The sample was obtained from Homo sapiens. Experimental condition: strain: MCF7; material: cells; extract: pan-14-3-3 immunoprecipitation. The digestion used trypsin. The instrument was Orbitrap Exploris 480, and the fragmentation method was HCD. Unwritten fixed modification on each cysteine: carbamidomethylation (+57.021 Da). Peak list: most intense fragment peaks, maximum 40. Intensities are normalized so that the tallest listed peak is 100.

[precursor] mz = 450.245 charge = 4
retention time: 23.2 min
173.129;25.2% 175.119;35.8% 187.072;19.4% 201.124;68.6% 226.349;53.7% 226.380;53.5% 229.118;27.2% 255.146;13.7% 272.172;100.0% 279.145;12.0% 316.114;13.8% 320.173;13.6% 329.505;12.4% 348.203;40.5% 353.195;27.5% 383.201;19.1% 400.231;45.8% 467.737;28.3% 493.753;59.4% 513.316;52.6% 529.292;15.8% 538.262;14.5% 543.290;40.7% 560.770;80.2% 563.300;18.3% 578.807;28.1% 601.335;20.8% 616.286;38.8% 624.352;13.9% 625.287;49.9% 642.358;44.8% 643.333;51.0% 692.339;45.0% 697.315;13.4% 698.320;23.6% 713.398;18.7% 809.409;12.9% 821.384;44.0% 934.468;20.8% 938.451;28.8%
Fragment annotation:
  175.12 y1+ +R
  272.17 y2+ +P
  400.23 y3+ +Q
  513.32 y4+ +L
  642.36 y5+ +E
  713.40 y6+ +A
  348.20 b3+ +PLH
  493.75 b9++
  329.51 b9+++
  543.29 b10++ +V
  578.81 b11++ +A
  643.33 b12++ +E
  255.15 y2-NH3+
  383.20 y3-NH3+
  624.35 y5-H2O+
Likeliest peptide: PLHPARPGCVAELQPR [very strong]
Modified residues: only the fixed ones
Calculated monoisotopic mass: 1796.9468 Da
Intensity explained: 43%
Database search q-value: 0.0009
From protein: Taperin (TPRN, Q4KMQ1)
Protein positions: 481-496
Precursor neutral mass: 1796.951 Da
Order taken from the database: P1-H3, P4-C9